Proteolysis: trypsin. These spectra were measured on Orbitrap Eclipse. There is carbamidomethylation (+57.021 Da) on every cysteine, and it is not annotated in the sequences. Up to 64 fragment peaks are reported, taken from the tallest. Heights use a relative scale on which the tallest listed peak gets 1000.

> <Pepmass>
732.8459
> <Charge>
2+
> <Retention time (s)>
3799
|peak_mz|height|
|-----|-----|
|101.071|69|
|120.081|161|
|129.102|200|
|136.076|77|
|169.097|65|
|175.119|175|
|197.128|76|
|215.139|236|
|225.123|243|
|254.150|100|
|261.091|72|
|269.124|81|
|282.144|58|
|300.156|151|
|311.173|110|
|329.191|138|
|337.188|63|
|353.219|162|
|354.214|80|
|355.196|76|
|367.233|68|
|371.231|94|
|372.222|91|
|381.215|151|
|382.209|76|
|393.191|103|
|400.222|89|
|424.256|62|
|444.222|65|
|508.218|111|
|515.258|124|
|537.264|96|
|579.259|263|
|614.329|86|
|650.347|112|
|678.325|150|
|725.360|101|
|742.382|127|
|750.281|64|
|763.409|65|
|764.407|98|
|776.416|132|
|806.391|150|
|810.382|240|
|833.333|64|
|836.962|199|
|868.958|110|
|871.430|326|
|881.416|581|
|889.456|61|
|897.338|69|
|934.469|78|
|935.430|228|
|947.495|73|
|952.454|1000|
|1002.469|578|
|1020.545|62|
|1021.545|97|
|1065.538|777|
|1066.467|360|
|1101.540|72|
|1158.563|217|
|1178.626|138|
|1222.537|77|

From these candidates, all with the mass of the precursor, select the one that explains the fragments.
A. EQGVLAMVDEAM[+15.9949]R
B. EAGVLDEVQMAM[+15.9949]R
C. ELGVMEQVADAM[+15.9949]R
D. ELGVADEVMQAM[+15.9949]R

Option: C; peptide: ELGVMEQVADAM[+15.9949]R. Series b and y, matched ions: 2 for A, 2 for B, 10 for C and 5 for D.

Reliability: near certain, 99%
Fragment assignments: {"y1": 175.12, "y3": 393.19, "y4": 508.22, "y5": 579.26, "y6": 678.33, "y7": 806.39, "y8": 935.43, "y9": 1066.47, "y11": 1222.54, "b3": 300.16, "y3-CH4SO": 329.19, "y4-CH4SO": 444.22, "y5-CH4SO": 515.26, "y6-CH4SO": 614.33, "y7-CH4SO": 742.38, "y8-CH4SO": 871.43, "y9-CH4SO": 1002.47, "y10-CH4SO": 1101.54, "y11-CH4SO": 1158.56, "b2-H2O": 225.12, "b3-H2O": 282.14, "b4-H2O": 381.22, "a2": 215.14, "immonium Q": 101.07}